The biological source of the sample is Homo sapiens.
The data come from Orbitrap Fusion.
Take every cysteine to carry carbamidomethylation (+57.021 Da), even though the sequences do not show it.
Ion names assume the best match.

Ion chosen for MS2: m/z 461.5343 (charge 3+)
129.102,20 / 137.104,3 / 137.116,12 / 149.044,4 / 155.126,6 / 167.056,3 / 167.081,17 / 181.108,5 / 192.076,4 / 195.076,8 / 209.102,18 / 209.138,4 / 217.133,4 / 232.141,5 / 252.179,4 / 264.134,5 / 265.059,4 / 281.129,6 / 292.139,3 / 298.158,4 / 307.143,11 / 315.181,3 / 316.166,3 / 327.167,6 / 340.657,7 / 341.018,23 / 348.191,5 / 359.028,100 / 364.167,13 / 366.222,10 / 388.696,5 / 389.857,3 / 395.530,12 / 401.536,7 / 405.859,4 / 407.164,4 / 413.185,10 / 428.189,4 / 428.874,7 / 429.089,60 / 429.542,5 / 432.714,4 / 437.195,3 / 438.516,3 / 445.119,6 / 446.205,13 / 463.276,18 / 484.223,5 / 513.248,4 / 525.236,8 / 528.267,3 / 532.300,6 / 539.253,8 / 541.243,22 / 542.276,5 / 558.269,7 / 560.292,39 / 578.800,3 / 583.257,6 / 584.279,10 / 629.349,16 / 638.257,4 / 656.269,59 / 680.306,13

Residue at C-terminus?
It is lysine (K).

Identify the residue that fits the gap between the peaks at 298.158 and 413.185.
The two peaks differ by 115.027; this matches aspartate (D), residue mass 115.027.

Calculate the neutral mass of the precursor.
In daltons, 1381.581, from (m/z − 1.00728) × 3.

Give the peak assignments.
  155.13 y1
  366.22 y3
  463.28 y4
  232.14 y4(2+)
  364.17 y6(2+)
  298.16 b2
  413.19 b3
  484.22 b4
  541.24 b5
  656.27 b6
  137.12 y1-H2O
  532.30 y5-H3PO4
  629.35 y6-H3PO4
  315.18 y6-H3PO4(2+)
  281.13 b2-NH3
  638.26 b6-H2O
  513.25 a5
  428.87 parent-H3PO4(3+)

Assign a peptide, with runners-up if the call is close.
MR[+10.0083]DAGDPS[+79.9663]PPNK[+8.0142] 99%

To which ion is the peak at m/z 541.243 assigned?
The peak at m/z 541.243 is assigned to b5, which represents the first 5 residues (MRDAG), charge 1+.

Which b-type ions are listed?
b2, b3, b4, b5 and b6.